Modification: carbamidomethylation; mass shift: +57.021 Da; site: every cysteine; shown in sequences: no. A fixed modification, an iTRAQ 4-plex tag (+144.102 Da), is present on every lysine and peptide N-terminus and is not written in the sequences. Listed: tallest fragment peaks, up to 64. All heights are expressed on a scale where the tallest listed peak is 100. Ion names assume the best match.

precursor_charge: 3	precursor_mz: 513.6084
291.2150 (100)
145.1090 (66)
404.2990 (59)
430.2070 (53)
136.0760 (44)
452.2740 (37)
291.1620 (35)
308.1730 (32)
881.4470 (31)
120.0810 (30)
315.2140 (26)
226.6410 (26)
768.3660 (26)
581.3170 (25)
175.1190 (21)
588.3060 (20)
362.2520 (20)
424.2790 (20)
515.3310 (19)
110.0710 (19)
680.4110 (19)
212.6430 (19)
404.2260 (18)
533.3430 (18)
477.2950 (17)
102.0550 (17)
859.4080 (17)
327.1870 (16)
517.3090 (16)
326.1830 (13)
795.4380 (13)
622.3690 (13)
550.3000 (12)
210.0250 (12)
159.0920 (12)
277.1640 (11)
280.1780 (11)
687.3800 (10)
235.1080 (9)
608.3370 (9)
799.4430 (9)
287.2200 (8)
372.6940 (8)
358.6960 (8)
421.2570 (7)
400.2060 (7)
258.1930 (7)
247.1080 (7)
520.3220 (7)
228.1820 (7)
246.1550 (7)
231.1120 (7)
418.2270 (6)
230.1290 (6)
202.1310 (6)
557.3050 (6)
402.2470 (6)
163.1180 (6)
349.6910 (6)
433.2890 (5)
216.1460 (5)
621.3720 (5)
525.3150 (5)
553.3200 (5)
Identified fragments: 291.2150 is y1; 404.2990 is y2; 533.3430 is y3; 680.4110 is y4; 795.4380 is y5; 202.1310 is b1; 315.2140 is b2; 452.2740 is b3; 226.6410 is b3^2; 581.3170 is b4; 291.1620 is b4^2; 372.6940 is b5^2; 859.4080 is b6; 430.2070 is b6^2; 515.3310 is y3-H2O; 287.2200 is a2; 424.2790 is a3; 553.3200 is a4; 102.0550 is E immonium; 110.0710 is H immonium; 120.0810 is F immonium; 136.0760 is Y immonium; 145.1090 is intact tag
Peptide candidates:
#1 GIHEYDFEIK [99%]
Precursor error: +0.9 ppm
Share of listed intensity explained: 58%
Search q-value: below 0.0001
Protein's organism: Mus musculus
Measured neutral mass: 1537.803 Da
Stretches of unproven order: none

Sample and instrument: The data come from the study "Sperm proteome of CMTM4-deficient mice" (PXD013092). Source species: Mus musculus. Recorded for this sample: material: sperm; itraq mix: Cmtm4 knockout and wild type. The enzyme used for digestion was trypsin. Which instrument? Q Exactive.